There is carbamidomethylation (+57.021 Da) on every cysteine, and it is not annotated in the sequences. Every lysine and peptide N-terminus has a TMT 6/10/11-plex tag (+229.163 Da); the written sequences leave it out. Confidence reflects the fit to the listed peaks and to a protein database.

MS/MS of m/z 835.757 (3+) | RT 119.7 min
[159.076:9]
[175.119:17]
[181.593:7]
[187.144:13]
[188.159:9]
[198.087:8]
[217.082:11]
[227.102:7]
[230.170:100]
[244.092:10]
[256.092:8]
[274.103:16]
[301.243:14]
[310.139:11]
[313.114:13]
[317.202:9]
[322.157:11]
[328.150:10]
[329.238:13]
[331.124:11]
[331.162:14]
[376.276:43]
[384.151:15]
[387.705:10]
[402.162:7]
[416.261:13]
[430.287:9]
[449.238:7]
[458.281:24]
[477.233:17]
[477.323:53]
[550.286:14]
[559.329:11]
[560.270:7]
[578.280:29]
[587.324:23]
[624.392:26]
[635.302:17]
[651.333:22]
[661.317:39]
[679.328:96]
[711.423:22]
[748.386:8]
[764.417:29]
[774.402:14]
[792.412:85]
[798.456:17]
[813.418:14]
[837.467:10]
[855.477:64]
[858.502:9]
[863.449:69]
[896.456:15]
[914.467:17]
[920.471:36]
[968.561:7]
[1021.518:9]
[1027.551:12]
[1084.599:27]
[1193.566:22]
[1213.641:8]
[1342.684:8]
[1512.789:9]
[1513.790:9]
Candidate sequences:
1. SCTTLAGTGDAGDTIGSSFTK - very strong
Mods: only the fixed ones; Chemical formula: C99[13C]8H175N25[15N]2O39S; Backbone bonds with an ion: 16 of 20; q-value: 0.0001; Precursor neutral mass: 2504.249 Da; Residues the ladder does not order: G9-D10, A11-T14
Peak identities:
- intact tag, 230.170
- b4+, 679.328
- b5+, 792.412
- b6+, 863.449
- y6+, 855.477
- y2+, 477.323
- y1+, 376.276
- b4-H2O+, 661.317
- b7+, 920.471
- a5+, 764.417
- b3+, 578.280
- y3+, 624.392
- a4+, 651.333
- y4+, 711.423
- b10+, 1193.566
- b2+, 477.233
- y5+, 798.456
- int TGD, 274.103
- a3+, 550.286
- b5-H2O+, 774.402
- int GTGD, 331.124
- int DT, 217.082
- int GDA, 244.092
- y6-H2O+, 837.467
- b8+, 1021.518
- int GT, 159.076
- b1+, 317.202
- int TGD-H2O, 256.092
- b3-H2O+, 560.270
- y7+, 968.561
- a2+, 449.238
Probable second peptide in the scan: VEEPETLVELQR, charge 2, m/z 835.96; its peaks: y1+ 175.119, y3+ 416.261, b2+ 458.281, b3+ 587.324, b5+ 813.418, y7+ 858.502, b6+ 914.467, b7+ 1027.551, y9+ 1084.599, y10+ 1213.641, y11+ 1342.684

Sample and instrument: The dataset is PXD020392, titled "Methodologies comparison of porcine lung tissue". Taxonomy: Sus scrofa domesticus. Lung proteins extracted by boiling in SDS/NP-40 lysis buffer, BCA and in-gel quantitation, TMT 11-plex labelling, peptide fractionation, Orbitrap LC-MS with MS2, SPS-MS3 or RTS-MS3 acquisition. Sample details: material: lung tissue; tmt mix: control and hydrogen sulfide inhalation lung samples; fraction: fraction 4. The protease used was trypsin. The instrument in this experiment was Orbitrap Fusion Lumos; ions were fragmented by HCD.